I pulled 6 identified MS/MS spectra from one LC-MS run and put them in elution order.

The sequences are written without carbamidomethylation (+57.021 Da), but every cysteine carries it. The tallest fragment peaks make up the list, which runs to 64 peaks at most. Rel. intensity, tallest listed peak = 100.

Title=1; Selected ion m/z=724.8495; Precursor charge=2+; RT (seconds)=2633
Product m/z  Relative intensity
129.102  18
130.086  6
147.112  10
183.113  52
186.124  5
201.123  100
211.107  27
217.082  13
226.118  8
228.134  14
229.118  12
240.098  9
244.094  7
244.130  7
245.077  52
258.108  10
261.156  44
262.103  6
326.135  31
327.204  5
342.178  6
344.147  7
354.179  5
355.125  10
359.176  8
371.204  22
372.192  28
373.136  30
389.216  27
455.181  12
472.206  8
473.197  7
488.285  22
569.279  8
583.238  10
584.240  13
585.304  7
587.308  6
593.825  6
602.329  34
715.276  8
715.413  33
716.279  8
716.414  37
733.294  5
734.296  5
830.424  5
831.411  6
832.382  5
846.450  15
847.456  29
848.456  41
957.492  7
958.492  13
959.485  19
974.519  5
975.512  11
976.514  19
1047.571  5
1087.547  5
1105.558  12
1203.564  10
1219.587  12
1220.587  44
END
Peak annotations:
976.514,y_8
1105.558,y_9
1220.587,y_10
229.118,b_2
344.147,b_3
958.492,y_8-H2O
959.485,y_8-NH3
1087.547,y_9-H2O
1203.564,y_10-NH3
211.107,b_2-H2O
326.135,b_3-H2O
455.181,b_4-H2O
201.123,a_2
Best candidate: DLDELM[Oxidation]EAVLER (confidence 0.90)
Precursor mass error: -1.4 ppm
Organism: Homo sapiens
Precursor neutral mass: 1447.684 Da
Probably mixed in: EVDEQMLNVQNK, charge 2, m/z 723.85; its peaks: y_1 147.112, y_2 261.156, y_3 389.216, y_4 488.285, y_5 602.329, y_6 715.413, y_7 846.450

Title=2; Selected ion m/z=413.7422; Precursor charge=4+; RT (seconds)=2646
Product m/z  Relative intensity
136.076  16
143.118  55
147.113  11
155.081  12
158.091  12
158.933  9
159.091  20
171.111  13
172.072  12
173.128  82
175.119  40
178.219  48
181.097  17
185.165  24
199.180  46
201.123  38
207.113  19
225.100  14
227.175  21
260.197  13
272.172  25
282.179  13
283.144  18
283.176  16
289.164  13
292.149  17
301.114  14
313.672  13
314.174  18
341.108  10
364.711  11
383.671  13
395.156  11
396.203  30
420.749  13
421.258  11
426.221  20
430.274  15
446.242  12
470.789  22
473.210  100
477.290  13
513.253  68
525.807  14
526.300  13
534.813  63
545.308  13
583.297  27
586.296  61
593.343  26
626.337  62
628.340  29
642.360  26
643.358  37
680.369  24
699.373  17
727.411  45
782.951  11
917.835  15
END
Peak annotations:
147.113,y_1
628.340,y_5
727.411,y_6
420.749,y_7^2+
477.290,y_8^2+
473.210,b_4
586.296,b_5
699.373,b_6
680.369,b_12-H2O^2+
Best candidate: RNSDLLLLVDTHKK (confidence 0.99)
Precursor mass error: -1.2 ppm
Organism: Homo sapiens
Precursor neutral mass: 1650.940 Da

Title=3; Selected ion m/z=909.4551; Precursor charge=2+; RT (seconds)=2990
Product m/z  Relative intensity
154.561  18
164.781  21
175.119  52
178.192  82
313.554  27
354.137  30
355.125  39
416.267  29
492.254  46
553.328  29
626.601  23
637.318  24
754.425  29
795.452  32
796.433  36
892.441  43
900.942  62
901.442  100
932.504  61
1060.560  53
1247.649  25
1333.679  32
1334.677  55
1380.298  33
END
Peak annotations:
175.119,y_1
416.267,y_3
553.328,y_4
795.452,y_6
932.504,y_7
1060.560,y_8
1333.679,y_10
354.137,b_3-H2O
355.125,b_3-NH3
900.942,p-NH3^2+
901.442,p-NH3^2+ iso1
Best candidate: QENLSWQHELHQLR (confidence 0.99)
Precursor mass error: -0.7 ppm
Organism: Homo sapiens
Precursor neutral mass: 1816.896 Da

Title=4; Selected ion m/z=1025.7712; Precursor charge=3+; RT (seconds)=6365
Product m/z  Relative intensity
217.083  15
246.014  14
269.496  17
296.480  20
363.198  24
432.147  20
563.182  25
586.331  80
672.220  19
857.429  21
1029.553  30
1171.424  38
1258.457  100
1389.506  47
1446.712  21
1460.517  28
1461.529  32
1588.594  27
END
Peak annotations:
363.198,y_3
1171.424,y_9
1258.457,y_10
1389.506,y_11
1460.517,y_12
1588.594,y_13
857.429,b_7
217.083,internal ES
1461.529,y_12 iso1
Best candidate: EVKEELESISEDVQAMSNCCQDMTSR (confidence 0.90)
Precursor mass error: -0.6 ppm
Organism: Homo sapiens
Precursor neutral mass: 3074.292 Da

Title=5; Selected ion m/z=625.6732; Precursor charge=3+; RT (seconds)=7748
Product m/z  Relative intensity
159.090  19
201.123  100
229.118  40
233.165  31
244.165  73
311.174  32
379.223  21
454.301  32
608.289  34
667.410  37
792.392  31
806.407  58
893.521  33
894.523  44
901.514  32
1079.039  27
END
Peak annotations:
244.165,y_2
454.301,y_4
667.410,y_6
901.514,y_8
806.407,b_7
233.165,a_2
Best candidate: LFEM[Oxidation]VLGPAAYNVPLPK (confidence 0.90)
Precursor mass error: -1.8 ppm
Organism: Homo sapiens
Precursor neutral mass: 1873.998 Da

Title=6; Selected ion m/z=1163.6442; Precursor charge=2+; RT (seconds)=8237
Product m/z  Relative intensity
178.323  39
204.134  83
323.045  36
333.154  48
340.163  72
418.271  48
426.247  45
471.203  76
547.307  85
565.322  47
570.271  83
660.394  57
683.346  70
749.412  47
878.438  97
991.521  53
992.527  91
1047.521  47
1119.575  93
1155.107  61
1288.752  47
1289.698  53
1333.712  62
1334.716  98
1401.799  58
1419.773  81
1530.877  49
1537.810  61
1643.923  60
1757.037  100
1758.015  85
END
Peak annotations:
1401.799,y_12
1530.877,y_13
1643.923,y_14
1757.037,y_15
340.163,b_3
471.203,b_4
570.271,b_5
683.346,b_6
1537.810,b_13
Best candidate: TTHMVLLEIIKEEGLLAPYR (confidence 0.90)
Precursor mass error: -1.2 ppm
Organism: Homo sapiens
Precursor neutral mass: 2325.274 Da

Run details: Sample species: Homo sapiens. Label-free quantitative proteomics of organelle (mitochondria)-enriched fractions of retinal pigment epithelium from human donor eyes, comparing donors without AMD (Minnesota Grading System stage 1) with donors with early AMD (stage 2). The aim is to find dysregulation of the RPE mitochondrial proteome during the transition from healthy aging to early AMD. Sample details: material: retinal pigment epithelium, organelle-enriched fraction; clinical group: no AMD (Minnesota Grading System stage 1). The peptides result from digestion with trypsin. MS instrument: Orbitrap Fusion Lumos.